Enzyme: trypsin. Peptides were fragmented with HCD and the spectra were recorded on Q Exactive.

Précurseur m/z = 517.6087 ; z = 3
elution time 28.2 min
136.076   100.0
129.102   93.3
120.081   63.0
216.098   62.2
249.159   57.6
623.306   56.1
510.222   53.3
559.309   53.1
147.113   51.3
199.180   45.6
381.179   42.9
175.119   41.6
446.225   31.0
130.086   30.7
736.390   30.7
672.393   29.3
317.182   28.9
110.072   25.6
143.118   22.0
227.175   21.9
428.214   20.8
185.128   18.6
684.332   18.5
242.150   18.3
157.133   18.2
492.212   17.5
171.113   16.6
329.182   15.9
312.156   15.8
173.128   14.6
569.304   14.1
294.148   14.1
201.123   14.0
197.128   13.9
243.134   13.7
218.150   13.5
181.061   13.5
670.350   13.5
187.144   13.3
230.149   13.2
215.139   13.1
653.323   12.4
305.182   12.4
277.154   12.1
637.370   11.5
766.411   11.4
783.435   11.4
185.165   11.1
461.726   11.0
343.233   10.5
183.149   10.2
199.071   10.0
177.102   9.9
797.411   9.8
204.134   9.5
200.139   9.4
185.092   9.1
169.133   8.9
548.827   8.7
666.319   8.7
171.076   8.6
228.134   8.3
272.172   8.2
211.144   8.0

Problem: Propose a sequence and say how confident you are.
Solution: {"SQIQTGSILIESM[Oxidation]K": 0.99}

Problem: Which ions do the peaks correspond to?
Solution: 129.102 y(1)-H2O | 216.098 b(2) | 623.306 y(5) | 510.222 y(4) | 559.309 y(5)-CH4SO | 147.113 y(1) | 381.179 y(3) | 446.225 y(4)-CH4SO | 130.086 y(1)-NH3 | 736.390 y(6) | 672.393 y(6)-CH4SO | 317.182 y(3)-CH4SO | 684.332 b(7)-H2O | 492.212 y(4)-H2O | 329.182 b(3) | 312.156 y(5)²⁺ | 294.148 y(2) | 230.149 y(2)-CH4SO | 199.071 b(2)-NH3 | 797.411 b(8)-H2O

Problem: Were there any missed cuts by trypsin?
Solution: None were missed.

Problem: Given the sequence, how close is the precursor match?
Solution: Expected m/z 517.6080; deviation +1.4 ppm.

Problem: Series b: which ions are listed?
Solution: b2 and b3.